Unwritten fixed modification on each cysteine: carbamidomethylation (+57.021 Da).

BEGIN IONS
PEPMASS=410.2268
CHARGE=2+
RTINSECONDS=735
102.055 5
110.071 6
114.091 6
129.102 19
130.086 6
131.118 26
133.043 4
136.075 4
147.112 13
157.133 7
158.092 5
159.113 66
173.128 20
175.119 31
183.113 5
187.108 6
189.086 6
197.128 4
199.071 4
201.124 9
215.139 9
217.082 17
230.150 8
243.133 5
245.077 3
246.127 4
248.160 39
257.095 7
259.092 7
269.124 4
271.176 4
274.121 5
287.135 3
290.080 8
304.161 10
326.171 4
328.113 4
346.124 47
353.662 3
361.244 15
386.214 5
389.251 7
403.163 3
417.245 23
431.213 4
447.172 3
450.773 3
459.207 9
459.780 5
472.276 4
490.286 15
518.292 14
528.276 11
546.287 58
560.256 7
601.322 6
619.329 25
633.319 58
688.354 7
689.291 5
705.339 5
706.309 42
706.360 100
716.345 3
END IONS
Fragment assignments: 102.06 = immonium E, 129.10 = y1-H2O, 130.09 = y1-NH3, 147.11 = y1, 173.13 = a2, 183.11 = b2-H2O, 201.12 = b2, 230.15 = y2-H2O, 248.16 = y2, 328.11 = int. SEE-H2O, 346.12 = int. SEE, 361.24 = y3, 431.21 = a4, 459.21 = b4, 472.28 = y4-H2O, 490.29 = y4, 601.32 = y5-H2O, 619.33 = y5, 688.35 = y6-H2O, 706.36 = y6
Candidate sequences:
1. ISEEITK (prob. 0.80)
2. LSEELTK (prob. 0.15)
Precursor neutral mass: 818.439 Da

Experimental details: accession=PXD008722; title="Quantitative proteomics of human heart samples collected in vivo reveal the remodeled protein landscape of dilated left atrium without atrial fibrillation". Species: Homo sapiens. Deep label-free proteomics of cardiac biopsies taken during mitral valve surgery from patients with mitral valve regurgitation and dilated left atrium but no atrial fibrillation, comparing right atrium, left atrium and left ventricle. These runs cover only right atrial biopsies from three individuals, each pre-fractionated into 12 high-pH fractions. The sample: material: right atrium biopsy; clinical group: mitral valve regurgitation; fraction: 9. The proteins had been digested by trypsin. Fragmentation by HCD; spectra measured on Q Exactive.